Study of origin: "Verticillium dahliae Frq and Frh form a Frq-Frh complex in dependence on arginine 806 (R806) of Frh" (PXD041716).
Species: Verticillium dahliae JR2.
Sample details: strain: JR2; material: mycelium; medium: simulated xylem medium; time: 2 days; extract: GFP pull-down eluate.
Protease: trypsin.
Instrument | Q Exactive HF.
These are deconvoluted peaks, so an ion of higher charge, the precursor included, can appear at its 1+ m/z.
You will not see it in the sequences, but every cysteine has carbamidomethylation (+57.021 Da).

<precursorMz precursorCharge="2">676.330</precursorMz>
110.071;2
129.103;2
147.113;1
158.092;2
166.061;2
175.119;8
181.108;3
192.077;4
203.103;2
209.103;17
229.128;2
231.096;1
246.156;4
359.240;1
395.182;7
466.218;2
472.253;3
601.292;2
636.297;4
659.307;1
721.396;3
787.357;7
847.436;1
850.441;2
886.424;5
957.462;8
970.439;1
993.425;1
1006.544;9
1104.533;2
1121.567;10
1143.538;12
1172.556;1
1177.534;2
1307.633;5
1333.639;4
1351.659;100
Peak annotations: y(1) at 175.119; y(2) at 246.156; y(3) at 359.240; y(6) at 721.396; y(7) at 850.441; y(8) at 1006.544; y(9) at 1121.567; b(2) at 231.096; b(8) at 993.425; b(10) at 1177.534; y(1)-NH3 at 158.092; y(2)-NH3 at 229.128; y(9)-NH3 at 1104.533; a(2) at 203.103; precursor at 1351.659
Potential peptides:
* TEDRESFQLAR 0.90
Matched intensity: 61%
Bond coverage: 7 of 10
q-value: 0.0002
Organism: Verticillium dahliae
Stretches of unproven order: T1-E2, S6-Q8